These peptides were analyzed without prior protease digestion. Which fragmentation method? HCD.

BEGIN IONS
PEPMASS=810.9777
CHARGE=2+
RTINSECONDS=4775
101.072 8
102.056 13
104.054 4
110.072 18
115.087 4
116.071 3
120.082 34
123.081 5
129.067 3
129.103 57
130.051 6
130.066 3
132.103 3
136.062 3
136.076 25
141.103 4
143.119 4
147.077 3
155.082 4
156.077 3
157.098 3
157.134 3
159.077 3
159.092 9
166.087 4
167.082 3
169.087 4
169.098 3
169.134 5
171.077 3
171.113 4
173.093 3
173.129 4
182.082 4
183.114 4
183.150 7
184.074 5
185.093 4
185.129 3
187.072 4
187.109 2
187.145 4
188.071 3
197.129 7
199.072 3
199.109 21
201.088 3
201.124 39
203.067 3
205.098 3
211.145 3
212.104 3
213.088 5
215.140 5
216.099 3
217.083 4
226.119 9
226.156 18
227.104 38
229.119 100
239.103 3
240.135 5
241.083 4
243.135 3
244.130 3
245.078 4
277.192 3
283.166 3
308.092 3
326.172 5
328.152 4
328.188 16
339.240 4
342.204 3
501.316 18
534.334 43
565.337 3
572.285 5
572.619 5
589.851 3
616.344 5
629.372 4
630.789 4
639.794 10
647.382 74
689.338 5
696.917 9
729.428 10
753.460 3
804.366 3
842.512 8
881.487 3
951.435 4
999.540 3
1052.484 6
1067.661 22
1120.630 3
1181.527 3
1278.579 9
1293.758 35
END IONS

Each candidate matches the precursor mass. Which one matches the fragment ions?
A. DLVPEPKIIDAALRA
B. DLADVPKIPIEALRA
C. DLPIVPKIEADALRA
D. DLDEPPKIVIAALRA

Answer: A (DLVPEPKIIDAALRA).

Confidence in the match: 99%
Annotated peaks: 102.056: E immonium; 157.134: internal AL-CO; 159.077: internal DA-CO; 169.134: internal VP-CO; 185.129: internal AL; 187.072: internal DA; 197.129: internal VP; 199.109: internal PE-CO; 201.124: a2; 226.156: internal PK; 227.104: internal PE; 229.119: b2; 326.172: internal VPE; 328.188: b3; 339.240: internal PKI; 342.204: internal IID; 501.316: y5; 534.334: y10^2; 565.337: internal PEPKI; 589.851: y11-H2O^2; 616.344: y6; 647.382: y12^2; 696.917: y13^2; 729.428: y7; 753.460: y14^2; 842.512: y8; 1067.661: y10; 1120.630: b10; 1293.758: y12